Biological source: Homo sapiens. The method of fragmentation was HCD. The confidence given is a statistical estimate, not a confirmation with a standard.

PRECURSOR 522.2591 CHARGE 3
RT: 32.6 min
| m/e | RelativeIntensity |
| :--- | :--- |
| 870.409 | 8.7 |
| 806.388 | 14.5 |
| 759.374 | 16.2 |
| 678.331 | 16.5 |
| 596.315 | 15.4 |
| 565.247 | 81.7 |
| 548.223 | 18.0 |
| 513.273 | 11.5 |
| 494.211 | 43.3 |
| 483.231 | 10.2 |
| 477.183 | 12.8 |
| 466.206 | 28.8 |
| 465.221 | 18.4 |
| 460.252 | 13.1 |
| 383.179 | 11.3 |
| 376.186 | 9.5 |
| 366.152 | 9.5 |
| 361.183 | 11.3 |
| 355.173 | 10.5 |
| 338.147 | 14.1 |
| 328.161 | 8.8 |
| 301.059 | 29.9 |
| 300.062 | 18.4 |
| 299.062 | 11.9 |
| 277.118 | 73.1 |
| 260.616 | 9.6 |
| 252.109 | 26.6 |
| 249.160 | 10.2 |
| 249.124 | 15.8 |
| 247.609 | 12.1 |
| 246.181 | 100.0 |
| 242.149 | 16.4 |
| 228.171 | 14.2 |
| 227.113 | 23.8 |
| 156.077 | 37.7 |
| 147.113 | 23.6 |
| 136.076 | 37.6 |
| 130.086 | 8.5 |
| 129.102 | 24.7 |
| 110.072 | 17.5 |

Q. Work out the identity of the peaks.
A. 156.077 is y1, 227.113 is y2, 355.173 is y3, 483.231 is y4, 596.315 is y5, 759.374 is y6, 252.109 is b2, 366.152 is b3, 494.211 is b4, 247.609 is b4 2+, 565.247 is b5, 678.331 is b6, 806.388 is b7, 338.147 is y3-NH3, 465.221 is y4-H2O, 466.206 is y4-NH3, 870.409 is y7-NH3, 477.183 is b4-NH3, 548.223 is b5-NH3, 242.149 is int(IQ), 328.161 is int(QQA), 110.072 is imm H, 136.076 is imm Y

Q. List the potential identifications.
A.
- NHNQAIQYLQQAH (high, 99%)

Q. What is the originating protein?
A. Tetratricopeptide repeat protein 23-like (TTC23L, Q6PF05), residues 270 to 282.

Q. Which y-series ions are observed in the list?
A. y1, y2, y3, y4, y5 and y6.